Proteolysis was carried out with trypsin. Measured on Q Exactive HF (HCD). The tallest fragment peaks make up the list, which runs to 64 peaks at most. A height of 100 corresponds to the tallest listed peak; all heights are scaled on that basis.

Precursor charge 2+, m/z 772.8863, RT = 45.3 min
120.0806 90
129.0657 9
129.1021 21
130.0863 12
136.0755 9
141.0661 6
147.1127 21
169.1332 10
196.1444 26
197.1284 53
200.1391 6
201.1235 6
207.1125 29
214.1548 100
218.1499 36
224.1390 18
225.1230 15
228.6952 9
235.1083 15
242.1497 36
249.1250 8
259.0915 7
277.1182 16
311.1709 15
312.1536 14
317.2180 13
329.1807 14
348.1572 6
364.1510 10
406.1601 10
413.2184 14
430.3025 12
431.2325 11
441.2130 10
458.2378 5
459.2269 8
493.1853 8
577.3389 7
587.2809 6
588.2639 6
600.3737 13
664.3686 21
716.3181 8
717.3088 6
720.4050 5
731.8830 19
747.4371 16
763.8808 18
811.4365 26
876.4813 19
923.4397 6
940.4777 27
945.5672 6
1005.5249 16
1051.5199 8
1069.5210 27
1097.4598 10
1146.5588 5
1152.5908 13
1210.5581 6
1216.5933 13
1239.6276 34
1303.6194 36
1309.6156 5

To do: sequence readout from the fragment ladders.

Precursor (2+) at m/z 772.8863: neutral mass 1543.758 Da.

y ions: C-terminus first, starting mass water plus a proton (19.018):
y1 147.1127: +128.0949 = K
y2 218.1499: +71.0372 = A
y3 317.2180: +99.0681 = V
y4 430.3025: +113.0845 = L/I
y5 577.3389: +147.0364 = M(+15.99)
y6 664.3686: +87.0297 = S
y7 811.4365: +147.0679 = F
y8 940.4777: +129.0412 = E
y9 1069.5210: +129.0433 = E
y10 1216.5933: +147.0723 = F
y11 1303.6194: +87.0261 = S
From the final y ion to the whole peptide (MH+): 241.15 = a gap that may be L/I + Q (this step gives no order)

The b-ion series, read from the N-terminus, with a start of 1.007 (one proton):
b2 242.1497: +241.1424 = a gap that may be L/I + Q (this step gives no order)
b3 329.1807: +87.0310 = S

What the steps support is {241.1424}SFEEFSM[+15.9949]LVAK; they leave the rest open. Leu and Ile weigh the same, so both are written L.

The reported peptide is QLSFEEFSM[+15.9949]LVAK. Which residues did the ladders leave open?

QL accounts for the 241.1424 gap (calc. 241.143).
The whole peptide comes to 1543.759 Da, against 1543.758 measured.

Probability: 99%
Annotation:
- F immonium, 120.08
- y1-H2O, 129.10
- y1-NH3, 130.09
- y1, 147.11
- y2-H2O, 200.14
- y2-NH3, 201.12
- internal SF-CO, 207.11
- a2, 214.15
- y2, 218.15
- b2-H2O, 224.14
- b2-NH3, 225.12
- internal SF, 235.11
- b2, 242.15
- internal FE-CO, 249.13
- internal EE, 259.09
- internal FE, 277.12
- b3-H2O, 311.17
- b3-NH3, 312.15
- y3, 317.22
- b3, 329.18
- internal SM[+15.9949]L, 348.16
- internal SFE, 364.15
- internal FEE, 406.16
- y4, 430.30
- internal M[+15.9949]LVA, 431.23
- b4-H2O, 458.24
- b4-NH3, 459.23
- y5, 577.34
- b5-H2O, 587.28
- b5-NH3, 588.26
- y6-CH4SO, 600.37
- y6, 664.37
- b6-H2O, 716.32
- b6-NH3, 717.31
- y7-CH4SO, 747.44
- parent-H2O++, 763.88
- y7, 811.44
- y8-CH4SO, 876.48
- y8, 940.48
- y9-CH4SO, 1005.52
- y9-H2O, 1051.52
- y9, 1069.52
- b9-H2O, 1097.46
- y10-CH4SO, 1152.59
- y10, 1216.59
- y11-CH4SO, 1239.63
- y11, 1303.62
- b11-H2O, 1309.62